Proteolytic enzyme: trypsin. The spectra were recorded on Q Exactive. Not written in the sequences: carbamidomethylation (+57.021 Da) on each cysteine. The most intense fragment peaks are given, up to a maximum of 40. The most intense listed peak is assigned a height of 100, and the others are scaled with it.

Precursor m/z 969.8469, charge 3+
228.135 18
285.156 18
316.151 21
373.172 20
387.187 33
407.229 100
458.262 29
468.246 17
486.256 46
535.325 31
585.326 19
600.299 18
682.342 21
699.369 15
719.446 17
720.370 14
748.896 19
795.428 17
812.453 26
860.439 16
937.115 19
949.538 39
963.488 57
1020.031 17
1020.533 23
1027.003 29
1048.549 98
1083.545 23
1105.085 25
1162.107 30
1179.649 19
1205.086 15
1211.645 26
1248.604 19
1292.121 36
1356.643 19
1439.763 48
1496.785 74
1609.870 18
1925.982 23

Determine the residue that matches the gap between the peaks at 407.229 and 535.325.
Gap of 128.096 observed, consistent with residue mass 128.095 for lysine (K).

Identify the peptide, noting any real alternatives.
GITDVVNIGIGGSDLGPYMVTEALKPYK [99%]

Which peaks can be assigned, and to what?
228.135 NI internal
285.156 NIG internal
316.151 TDV internal
373.172 GSDL internal
387.187 b_4
407.229 y_3
458.262 a_5
468.246 b_5-H2O
486.256 b_5
535.325 y_4
585.326 b_6
682.342 b_7-NH3
699.369 b_7
719.446 y_6
748.896 y_13(2+)
795.428 b_8-NH3
812.453 b_8
949.538 y_8
963.488 y_18(2+)
1020.031 y_19(2+)
1020.533 y_19(2+) M+1
1048.549 y_20(2+)
1105.085 y_21(2+)
1162.107 y_22(2+)
1179.649 y_10
1211.645 y_23(2+)
1439.763 y_12
1496.785 y_13
1609.870 y_14
1925.982 y_18

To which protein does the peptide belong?
Glucose-6-phosphate isomerase (pgi, Q7MZB4), residues 146 to 173.

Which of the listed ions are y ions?
y3, y4, y6, y8, y10, y12, y13, y14, y18, y19, y20, y21, y22 and y23.